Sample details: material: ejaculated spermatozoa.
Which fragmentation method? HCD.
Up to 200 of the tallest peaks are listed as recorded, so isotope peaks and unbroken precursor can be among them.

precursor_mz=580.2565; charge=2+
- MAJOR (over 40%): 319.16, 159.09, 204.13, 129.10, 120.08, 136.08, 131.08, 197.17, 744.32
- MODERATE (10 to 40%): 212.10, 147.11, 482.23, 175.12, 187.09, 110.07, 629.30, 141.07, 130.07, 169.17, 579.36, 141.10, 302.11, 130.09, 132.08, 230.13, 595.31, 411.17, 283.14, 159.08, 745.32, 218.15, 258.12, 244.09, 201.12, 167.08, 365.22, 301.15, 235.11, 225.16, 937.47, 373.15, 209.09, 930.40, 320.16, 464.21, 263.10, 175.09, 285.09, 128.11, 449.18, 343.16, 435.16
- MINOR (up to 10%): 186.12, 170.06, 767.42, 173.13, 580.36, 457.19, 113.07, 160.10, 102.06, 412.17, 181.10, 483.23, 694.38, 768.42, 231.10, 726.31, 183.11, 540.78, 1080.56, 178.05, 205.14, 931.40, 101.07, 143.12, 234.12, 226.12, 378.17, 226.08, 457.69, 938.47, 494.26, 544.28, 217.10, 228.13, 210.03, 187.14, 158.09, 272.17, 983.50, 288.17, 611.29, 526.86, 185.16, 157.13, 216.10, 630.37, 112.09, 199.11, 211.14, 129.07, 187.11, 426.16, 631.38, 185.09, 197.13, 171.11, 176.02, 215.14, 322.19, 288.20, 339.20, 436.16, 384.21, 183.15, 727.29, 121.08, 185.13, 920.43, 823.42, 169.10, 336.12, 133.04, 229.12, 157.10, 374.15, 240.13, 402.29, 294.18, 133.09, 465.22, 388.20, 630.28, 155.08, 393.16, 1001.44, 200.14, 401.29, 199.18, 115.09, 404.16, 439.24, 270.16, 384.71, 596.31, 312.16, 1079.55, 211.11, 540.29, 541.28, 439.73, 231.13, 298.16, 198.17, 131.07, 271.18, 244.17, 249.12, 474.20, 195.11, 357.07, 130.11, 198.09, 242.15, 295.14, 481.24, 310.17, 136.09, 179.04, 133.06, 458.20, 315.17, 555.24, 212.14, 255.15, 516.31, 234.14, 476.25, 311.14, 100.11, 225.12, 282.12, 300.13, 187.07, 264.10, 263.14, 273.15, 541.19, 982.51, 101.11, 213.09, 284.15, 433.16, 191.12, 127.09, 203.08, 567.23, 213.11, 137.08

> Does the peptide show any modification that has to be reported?
Yes, this peptide carries deamidation on N8.

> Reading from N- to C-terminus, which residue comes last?
K, that is, lysine.

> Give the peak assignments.
y3 = 319.16 | immonium W = 159.09 | y2 = 204.13 | y1-H2O = 129.10 | immonium F = 120.08 | immonium Y = 136.08 | a2 = 131.08 | y6 = 744.32 | b3-H2O = 212.10 | y1 = 147.11 | y4 = 482.23 | y5 = 629.30 | b2-H2O = 141.07 | int WD = 302.11 | y1-NH3 = 130.09 | int AW-CO = 230.13 | int FY-CO = 283.14 | b2 = 159.08 | y6+i = 745.32 | int AW = 258.12 | y3-H2O = 301.15 | int DF-CO = 235.11 | int AWD = 373.15 | y7 = 930.40 | y3+i = 320.16 | y4-H2O = 464.21 | int DF = 263.10 | int WDF = 449.18 | y2-H2O = 186.12 | y7-NH3^2 = 457.19 | immonium W+i = 160.10 | y4+i = 483.23 | y6-H2O = 726.31 | y2+i = 205.14 | y7+i = 931.40 | y2-NH3 = 187.11 | immonium F+i = 121.08 | int YN(deam)G = 336.12 | int AWD+i = 374.15 | y4-H2O+i = 465.22 | y8 = 1001.44 | int AW-CO+i = 231.13 | y1-H2O+i = 130.11 | int FY = 311.14 | int DF+i = 264.10 | int DFYN(deam) = 541.19 | immonium K = 101.11 | int FY-CO+i = 284.15 | b3-H2O+i = 213.11 | immonium Y+i = 137.08

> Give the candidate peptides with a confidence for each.
ASAWDFYN(deam)GK, 99%

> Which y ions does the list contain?
y1, y2, y3, y4, y5, y6, y7 and y8.